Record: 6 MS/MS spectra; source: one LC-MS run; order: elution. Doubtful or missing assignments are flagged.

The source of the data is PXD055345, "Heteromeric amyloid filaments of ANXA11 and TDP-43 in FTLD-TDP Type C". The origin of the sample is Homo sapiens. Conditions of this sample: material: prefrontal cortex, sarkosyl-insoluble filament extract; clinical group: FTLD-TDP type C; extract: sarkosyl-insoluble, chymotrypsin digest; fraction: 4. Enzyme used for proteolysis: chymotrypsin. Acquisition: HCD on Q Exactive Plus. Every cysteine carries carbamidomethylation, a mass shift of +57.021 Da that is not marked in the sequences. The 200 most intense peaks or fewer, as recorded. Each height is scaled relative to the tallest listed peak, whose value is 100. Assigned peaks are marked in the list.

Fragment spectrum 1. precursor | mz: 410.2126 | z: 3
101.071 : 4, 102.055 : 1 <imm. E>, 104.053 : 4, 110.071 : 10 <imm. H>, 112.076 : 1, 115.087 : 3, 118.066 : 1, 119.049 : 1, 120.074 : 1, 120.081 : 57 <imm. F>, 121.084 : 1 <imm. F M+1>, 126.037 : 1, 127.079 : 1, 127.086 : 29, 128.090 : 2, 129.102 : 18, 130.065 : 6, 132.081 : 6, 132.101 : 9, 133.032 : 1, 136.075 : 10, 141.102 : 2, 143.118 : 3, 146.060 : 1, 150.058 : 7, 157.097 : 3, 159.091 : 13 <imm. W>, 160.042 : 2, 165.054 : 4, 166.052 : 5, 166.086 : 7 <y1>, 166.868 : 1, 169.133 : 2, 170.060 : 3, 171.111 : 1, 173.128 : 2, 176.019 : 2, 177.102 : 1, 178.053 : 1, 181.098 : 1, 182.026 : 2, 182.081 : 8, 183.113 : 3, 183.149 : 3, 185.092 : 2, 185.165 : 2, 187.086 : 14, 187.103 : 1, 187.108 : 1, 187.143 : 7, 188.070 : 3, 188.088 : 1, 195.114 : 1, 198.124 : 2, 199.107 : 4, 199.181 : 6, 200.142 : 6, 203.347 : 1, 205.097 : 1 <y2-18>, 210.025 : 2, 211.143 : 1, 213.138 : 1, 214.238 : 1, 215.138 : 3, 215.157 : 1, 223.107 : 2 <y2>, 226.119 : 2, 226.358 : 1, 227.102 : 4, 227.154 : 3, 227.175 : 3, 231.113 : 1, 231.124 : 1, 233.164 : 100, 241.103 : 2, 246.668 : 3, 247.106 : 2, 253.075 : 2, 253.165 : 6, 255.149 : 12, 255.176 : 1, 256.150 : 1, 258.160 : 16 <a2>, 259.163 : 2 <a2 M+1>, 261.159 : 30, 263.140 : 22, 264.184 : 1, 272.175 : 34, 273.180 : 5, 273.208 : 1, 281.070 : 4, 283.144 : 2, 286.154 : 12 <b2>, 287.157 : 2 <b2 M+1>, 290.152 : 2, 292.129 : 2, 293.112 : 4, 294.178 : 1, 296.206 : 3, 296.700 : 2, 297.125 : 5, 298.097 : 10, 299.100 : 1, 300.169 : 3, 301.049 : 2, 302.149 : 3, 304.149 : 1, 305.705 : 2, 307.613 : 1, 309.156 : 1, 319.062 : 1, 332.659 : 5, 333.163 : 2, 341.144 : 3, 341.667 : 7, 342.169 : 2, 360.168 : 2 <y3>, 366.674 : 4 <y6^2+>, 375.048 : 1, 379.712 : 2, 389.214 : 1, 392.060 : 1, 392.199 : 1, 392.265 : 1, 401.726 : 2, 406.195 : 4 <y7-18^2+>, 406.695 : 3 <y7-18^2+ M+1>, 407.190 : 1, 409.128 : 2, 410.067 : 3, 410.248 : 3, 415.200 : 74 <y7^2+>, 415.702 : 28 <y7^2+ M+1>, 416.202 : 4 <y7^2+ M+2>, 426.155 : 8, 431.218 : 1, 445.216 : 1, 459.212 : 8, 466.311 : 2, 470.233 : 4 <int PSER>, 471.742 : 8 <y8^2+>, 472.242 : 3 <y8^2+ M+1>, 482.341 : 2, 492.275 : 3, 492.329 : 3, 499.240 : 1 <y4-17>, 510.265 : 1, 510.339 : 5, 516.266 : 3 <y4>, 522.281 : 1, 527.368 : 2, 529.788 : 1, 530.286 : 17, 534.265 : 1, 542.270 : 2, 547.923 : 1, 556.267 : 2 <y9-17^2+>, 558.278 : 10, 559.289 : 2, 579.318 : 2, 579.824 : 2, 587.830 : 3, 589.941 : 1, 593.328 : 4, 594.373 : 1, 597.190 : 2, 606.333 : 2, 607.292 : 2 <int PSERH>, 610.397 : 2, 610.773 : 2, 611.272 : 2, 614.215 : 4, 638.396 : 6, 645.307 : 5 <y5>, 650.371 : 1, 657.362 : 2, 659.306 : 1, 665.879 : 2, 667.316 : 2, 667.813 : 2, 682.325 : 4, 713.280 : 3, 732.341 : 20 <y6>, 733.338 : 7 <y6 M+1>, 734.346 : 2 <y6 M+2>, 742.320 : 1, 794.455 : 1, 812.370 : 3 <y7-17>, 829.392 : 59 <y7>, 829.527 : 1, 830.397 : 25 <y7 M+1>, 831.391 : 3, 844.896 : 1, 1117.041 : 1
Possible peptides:
1. VWIPSERHGF at M+1 [99%]

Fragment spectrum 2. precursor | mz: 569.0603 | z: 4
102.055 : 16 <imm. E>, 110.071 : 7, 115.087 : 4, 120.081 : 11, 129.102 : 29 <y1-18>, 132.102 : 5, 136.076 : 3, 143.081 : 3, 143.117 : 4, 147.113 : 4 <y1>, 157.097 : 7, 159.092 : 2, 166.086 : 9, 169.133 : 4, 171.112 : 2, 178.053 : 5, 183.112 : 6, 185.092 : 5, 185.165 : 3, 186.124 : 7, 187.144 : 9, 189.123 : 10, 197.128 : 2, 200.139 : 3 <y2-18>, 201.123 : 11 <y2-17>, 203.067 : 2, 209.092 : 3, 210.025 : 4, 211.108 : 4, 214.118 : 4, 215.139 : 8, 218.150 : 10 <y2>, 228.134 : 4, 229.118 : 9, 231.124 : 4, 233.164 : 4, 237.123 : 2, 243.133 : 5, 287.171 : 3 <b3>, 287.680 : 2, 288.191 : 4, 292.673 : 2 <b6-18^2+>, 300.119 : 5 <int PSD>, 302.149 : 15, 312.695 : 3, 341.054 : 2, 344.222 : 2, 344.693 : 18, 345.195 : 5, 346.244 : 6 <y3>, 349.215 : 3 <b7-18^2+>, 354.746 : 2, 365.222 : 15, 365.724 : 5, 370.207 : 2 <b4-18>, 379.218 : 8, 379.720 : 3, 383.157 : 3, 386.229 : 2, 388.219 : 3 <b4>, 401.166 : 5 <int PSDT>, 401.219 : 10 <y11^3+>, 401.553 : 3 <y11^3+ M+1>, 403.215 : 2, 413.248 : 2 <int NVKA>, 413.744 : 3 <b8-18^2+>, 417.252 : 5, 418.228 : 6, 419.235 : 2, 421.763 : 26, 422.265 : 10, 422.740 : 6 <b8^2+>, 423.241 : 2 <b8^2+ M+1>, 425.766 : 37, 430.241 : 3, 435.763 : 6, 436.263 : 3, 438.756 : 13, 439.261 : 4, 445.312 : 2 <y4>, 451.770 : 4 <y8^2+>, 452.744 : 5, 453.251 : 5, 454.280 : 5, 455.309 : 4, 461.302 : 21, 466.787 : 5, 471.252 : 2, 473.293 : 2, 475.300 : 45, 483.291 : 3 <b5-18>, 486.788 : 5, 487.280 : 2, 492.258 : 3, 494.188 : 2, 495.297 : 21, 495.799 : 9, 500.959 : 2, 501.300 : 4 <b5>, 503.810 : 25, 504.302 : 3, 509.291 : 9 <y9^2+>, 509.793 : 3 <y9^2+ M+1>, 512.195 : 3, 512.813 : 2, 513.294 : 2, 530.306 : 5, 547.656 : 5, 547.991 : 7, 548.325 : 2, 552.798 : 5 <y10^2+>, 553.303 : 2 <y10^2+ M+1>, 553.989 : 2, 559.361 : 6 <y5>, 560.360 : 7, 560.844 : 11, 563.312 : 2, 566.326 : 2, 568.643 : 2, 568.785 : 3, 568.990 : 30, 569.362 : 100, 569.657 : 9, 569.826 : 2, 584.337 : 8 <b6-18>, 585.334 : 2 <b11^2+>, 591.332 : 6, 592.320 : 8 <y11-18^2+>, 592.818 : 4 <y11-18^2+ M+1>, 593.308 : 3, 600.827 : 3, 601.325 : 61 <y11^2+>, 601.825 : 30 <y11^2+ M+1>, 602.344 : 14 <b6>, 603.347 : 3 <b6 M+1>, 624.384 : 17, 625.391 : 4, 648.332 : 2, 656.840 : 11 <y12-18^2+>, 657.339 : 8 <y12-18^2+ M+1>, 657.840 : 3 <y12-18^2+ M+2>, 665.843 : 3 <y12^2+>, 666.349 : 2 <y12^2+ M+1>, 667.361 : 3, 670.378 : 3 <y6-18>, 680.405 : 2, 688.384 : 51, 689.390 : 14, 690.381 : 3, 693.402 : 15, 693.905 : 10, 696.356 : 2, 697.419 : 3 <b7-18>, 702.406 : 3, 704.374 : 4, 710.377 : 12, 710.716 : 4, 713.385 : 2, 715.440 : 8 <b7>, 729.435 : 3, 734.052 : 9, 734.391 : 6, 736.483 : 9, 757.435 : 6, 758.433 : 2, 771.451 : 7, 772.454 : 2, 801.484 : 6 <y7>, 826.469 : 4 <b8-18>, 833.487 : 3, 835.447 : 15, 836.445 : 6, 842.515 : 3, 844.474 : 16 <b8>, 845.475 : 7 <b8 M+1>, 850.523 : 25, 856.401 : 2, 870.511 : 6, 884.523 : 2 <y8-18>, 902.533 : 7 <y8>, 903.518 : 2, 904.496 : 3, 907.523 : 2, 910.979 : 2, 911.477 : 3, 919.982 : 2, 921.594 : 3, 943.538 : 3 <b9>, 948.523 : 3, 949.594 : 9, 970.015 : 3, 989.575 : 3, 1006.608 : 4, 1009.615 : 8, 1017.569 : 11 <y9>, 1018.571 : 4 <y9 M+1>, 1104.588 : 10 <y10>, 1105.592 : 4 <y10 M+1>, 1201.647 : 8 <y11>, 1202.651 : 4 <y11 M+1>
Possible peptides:
1. TGKTITLEVEPSDTIENVKAK [99%]

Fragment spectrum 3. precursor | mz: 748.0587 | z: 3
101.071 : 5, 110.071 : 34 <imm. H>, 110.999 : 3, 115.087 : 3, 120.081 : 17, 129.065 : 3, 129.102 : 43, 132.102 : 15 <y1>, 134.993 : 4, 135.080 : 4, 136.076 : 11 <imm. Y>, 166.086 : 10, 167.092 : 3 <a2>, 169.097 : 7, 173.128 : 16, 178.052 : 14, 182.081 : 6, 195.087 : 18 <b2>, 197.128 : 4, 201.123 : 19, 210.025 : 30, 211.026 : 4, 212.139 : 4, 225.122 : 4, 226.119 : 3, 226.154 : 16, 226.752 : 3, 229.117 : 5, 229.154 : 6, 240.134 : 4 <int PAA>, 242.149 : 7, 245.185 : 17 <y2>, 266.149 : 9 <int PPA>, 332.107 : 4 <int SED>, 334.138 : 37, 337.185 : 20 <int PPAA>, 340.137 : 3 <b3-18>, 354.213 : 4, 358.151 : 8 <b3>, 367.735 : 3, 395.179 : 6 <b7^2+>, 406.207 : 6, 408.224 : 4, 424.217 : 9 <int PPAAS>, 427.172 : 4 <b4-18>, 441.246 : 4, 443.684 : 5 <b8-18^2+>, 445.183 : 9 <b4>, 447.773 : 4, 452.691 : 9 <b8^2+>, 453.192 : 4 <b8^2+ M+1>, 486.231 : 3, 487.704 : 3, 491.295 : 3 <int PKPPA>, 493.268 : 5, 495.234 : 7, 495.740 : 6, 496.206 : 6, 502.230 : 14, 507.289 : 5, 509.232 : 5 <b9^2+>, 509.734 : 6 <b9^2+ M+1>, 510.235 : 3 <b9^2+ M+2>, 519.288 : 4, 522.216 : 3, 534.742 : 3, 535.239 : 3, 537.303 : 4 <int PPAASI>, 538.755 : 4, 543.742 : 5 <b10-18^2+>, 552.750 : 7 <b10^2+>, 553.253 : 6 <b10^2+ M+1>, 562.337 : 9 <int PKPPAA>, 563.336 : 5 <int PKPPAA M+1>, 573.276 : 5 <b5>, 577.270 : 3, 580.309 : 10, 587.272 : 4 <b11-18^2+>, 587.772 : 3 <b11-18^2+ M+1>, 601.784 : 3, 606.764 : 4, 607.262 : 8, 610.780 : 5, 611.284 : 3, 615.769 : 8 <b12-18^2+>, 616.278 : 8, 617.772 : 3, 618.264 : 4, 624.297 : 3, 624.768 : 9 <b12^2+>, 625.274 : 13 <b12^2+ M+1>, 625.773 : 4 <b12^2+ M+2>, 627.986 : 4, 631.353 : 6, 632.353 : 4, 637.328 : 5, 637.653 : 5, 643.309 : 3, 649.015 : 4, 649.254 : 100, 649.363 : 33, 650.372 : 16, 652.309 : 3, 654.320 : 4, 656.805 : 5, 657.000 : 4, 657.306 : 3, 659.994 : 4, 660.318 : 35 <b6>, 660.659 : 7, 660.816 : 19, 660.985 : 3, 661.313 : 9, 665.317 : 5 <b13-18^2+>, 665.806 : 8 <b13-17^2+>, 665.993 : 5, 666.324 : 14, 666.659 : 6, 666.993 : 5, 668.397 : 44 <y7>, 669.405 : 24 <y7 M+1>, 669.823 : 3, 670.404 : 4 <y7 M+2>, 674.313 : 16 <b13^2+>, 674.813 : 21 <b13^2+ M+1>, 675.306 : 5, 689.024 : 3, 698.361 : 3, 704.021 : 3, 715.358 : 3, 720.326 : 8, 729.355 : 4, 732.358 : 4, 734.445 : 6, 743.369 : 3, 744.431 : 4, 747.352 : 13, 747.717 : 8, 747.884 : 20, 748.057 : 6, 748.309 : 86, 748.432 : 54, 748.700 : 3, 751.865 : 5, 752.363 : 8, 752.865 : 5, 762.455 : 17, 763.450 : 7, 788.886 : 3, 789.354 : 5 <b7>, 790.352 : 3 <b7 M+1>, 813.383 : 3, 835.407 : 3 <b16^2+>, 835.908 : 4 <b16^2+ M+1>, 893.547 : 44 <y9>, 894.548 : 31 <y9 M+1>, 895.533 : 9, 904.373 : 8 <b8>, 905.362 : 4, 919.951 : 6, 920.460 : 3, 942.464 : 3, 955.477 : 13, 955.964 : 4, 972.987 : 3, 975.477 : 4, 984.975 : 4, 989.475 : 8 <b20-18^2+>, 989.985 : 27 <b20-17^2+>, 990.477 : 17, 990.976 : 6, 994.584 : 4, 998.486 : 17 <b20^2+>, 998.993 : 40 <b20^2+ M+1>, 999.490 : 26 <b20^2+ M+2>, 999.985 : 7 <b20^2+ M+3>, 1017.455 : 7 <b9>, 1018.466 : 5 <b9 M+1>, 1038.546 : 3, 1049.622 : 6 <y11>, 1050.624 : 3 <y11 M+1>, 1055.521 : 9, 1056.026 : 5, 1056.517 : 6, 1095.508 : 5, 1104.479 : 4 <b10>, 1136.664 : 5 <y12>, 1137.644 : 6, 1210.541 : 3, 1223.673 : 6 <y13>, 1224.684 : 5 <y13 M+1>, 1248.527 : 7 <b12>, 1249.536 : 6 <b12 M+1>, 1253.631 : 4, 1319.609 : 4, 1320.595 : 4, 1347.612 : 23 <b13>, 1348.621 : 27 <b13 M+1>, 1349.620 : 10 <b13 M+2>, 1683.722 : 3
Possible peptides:
1. HGYSKSEDLSSGVPKPPAASIL at M+2 [99%]

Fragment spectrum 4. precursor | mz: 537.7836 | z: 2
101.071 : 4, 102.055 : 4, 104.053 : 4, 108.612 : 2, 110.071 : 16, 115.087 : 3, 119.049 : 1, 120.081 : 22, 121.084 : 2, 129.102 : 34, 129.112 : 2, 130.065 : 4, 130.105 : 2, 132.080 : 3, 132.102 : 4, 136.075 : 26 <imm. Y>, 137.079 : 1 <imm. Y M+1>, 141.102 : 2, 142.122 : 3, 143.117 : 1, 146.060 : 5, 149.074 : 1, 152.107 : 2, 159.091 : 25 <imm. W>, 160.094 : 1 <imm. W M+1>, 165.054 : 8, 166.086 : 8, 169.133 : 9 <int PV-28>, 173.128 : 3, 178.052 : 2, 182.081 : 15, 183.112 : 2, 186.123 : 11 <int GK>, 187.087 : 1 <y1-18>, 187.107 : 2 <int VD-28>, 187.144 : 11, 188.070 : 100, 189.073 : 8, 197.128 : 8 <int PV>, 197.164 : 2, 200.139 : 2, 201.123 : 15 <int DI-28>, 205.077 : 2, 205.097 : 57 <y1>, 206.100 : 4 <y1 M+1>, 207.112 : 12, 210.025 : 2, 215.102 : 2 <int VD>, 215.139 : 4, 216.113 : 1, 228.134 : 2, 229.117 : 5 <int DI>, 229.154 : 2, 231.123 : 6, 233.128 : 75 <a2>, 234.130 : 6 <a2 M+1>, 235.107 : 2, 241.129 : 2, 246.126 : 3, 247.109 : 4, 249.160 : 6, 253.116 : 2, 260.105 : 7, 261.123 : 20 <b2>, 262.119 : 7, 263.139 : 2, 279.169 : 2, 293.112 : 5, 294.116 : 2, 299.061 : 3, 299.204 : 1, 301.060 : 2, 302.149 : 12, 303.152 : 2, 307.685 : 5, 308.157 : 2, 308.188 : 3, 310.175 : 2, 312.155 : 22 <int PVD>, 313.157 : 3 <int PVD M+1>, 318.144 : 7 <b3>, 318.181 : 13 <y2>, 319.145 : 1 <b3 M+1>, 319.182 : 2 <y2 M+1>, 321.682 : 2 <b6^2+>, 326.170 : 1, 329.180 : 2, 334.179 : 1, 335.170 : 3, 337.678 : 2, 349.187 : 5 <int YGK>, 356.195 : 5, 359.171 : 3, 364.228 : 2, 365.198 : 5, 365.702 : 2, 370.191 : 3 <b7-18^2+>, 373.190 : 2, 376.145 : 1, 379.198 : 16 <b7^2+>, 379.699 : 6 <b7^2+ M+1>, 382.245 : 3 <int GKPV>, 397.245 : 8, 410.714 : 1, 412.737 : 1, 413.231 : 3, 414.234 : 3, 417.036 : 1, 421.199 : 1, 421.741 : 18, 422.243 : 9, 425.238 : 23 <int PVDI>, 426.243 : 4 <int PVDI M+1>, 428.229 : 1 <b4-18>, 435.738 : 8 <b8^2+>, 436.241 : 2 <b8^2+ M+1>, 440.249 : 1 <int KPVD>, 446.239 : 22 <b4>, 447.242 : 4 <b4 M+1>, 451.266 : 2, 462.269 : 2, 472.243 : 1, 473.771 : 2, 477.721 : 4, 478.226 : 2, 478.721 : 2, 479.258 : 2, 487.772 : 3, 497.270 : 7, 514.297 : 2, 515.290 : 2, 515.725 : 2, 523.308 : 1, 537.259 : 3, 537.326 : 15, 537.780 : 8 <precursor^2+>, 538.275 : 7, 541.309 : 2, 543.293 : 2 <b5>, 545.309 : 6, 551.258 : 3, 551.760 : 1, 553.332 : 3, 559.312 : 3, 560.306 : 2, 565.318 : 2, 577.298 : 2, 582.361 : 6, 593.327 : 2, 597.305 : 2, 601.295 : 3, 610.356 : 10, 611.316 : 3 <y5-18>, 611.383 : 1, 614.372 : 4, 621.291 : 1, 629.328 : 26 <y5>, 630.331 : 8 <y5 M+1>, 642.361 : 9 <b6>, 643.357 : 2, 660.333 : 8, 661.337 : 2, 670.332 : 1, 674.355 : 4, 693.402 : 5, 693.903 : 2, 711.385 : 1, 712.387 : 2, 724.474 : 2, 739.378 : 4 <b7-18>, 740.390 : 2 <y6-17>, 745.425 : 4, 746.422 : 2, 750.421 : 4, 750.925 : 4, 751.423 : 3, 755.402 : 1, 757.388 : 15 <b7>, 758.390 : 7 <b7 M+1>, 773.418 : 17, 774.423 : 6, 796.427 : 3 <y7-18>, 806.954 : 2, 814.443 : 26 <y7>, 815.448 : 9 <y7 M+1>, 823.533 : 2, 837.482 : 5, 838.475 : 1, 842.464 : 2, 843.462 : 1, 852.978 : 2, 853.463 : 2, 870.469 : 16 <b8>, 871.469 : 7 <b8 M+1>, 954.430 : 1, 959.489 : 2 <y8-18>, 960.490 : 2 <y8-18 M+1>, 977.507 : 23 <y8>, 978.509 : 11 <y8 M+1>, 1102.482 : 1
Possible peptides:
1. PYGKPVDIW [50%]
2. PYGKPVDLW [50%]
The sequence fits with Ile and with Leu.

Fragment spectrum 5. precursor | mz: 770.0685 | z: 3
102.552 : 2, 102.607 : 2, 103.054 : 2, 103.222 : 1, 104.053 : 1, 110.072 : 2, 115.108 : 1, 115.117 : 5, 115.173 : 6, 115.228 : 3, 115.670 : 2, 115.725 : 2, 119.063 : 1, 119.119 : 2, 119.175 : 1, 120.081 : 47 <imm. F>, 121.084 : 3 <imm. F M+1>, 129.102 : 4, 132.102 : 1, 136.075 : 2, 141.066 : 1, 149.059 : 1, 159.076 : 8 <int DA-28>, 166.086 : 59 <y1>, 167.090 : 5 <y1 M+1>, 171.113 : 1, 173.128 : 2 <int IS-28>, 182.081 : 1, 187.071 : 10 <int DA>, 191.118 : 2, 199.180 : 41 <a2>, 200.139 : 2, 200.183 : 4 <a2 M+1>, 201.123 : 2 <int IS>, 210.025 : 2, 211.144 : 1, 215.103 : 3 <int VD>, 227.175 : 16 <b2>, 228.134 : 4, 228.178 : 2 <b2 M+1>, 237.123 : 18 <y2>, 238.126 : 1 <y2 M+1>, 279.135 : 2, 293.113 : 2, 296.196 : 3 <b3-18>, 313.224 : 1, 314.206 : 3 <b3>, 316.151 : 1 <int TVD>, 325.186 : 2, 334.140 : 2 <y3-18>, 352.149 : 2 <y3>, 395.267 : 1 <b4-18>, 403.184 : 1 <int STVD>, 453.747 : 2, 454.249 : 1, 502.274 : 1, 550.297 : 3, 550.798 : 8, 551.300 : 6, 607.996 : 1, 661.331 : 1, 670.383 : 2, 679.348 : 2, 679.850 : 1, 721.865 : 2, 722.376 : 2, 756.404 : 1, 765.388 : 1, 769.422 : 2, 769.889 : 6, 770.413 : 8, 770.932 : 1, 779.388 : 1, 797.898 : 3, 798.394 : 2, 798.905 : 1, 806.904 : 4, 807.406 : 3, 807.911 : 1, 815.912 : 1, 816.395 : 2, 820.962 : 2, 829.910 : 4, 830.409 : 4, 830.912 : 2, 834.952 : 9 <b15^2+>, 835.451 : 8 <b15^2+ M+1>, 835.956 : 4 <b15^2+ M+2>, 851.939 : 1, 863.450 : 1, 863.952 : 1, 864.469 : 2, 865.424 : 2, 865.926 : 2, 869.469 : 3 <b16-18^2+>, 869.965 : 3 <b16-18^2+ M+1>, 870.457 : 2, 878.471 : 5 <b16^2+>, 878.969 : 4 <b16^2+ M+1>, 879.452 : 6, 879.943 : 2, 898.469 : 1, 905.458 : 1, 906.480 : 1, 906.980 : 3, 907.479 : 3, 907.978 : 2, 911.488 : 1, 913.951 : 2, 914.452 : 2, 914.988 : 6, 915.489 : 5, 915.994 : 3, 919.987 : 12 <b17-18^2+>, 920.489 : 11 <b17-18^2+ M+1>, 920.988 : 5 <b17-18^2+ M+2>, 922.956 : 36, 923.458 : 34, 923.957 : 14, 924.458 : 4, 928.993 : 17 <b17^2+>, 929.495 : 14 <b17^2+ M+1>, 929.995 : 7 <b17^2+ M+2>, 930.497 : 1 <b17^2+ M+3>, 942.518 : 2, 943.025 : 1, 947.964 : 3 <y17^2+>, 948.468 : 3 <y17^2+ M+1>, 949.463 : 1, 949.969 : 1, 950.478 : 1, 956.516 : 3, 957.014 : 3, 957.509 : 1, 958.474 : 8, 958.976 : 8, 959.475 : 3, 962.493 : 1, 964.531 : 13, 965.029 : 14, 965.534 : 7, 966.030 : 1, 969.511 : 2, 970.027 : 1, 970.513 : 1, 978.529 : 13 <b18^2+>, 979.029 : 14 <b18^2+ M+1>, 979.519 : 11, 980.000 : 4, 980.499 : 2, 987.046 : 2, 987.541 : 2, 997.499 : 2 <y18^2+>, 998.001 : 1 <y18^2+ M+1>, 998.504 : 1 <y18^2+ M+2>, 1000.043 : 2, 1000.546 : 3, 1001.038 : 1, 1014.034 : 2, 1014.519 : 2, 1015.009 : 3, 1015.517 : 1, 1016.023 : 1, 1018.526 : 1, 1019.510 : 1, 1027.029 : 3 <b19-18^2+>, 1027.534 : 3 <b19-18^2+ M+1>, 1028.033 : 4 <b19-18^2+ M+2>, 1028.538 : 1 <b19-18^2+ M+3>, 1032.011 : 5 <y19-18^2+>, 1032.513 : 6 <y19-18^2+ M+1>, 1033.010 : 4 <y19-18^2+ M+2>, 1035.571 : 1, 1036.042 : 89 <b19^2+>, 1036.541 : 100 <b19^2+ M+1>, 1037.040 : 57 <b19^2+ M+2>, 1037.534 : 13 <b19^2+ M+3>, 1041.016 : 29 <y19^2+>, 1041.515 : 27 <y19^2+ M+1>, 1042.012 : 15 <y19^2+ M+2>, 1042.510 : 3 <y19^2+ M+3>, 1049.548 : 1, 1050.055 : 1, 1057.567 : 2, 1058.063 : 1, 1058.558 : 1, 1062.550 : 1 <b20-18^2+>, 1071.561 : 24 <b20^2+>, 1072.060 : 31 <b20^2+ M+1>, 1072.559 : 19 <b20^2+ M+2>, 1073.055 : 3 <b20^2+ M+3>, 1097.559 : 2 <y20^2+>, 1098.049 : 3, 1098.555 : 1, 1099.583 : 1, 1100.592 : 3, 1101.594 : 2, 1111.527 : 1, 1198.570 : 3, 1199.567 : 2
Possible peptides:
1. IISVTAERGRQQSLESTVDAF at M+1 [99%]

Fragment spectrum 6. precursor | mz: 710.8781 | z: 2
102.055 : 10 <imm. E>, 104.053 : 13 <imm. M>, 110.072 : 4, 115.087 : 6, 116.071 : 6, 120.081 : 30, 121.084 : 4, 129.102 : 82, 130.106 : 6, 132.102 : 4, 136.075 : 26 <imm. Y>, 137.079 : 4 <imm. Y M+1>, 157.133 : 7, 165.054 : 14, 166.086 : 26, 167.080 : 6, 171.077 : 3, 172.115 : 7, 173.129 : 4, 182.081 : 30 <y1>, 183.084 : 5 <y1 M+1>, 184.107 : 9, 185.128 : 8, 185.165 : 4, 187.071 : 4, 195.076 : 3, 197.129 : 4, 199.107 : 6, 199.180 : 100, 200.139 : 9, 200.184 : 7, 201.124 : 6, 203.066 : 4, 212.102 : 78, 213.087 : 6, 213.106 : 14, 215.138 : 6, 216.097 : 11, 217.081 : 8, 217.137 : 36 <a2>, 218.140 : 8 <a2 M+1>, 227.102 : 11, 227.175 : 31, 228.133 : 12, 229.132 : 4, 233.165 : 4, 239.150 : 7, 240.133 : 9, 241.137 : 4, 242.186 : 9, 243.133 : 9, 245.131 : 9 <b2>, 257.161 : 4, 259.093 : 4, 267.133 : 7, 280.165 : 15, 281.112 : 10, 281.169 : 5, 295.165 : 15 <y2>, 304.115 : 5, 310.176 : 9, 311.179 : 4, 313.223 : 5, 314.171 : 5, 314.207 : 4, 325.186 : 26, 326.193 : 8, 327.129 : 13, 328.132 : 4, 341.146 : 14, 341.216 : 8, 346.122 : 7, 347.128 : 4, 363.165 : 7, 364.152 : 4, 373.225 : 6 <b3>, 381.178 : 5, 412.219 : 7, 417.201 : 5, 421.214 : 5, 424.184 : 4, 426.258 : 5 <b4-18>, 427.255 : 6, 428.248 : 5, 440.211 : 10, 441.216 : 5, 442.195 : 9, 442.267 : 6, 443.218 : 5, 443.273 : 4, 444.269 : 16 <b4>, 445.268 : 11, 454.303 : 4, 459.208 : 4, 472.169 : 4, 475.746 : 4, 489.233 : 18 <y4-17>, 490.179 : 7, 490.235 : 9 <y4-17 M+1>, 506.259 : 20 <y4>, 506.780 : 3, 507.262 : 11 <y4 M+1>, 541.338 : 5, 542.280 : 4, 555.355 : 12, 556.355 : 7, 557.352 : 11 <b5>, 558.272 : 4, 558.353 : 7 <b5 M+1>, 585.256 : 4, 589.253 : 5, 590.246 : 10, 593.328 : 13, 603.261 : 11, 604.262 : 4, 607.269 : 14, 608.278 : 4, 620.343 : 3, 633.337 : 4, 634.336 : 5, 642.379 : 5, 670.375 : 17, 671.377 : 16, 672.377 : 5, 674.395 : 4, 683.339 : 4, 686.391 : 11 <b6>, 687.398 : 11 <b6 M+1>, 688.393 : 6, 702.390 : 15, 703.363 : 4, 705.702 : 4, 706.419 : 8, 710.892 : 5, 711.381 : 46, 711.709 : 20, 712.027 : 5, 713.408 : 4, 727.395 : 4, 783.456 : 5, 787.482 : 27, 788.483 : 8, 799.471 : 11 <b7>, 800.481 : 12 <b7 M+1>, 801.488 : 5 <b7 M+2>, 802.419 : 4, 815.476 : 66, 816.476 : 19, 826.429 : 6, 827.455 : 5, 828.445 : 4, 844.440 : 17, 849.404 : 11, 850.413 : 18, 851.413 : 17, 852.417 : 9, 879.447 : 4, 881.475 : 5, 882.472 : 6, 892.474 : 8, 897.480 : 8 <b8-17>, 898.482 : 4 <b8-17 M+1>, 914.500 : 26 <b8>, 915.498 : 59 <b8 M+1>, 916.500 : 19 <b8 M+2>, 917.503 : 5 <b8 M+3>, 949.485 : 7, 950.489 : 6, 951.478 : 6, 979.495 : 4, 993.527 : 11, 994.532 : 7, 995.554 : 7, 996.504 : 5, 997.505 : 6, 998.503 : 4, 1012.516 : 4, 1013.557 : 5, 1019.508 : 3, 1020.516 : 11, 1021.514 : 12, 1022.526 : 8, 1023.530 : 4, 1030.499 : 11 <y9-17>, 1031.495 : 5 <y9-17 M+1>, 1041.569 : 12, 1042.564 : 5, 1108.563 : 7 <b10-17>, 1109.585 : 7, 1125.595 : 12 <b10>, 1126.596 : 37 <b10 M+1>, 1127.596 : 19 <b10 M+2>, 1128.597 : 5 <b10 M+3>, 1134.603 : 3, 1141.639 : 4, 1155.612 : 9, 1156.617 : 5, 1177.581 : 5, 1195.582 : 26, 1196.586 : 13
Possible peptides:
1. MIKALELDPNLY at M+1 [90%]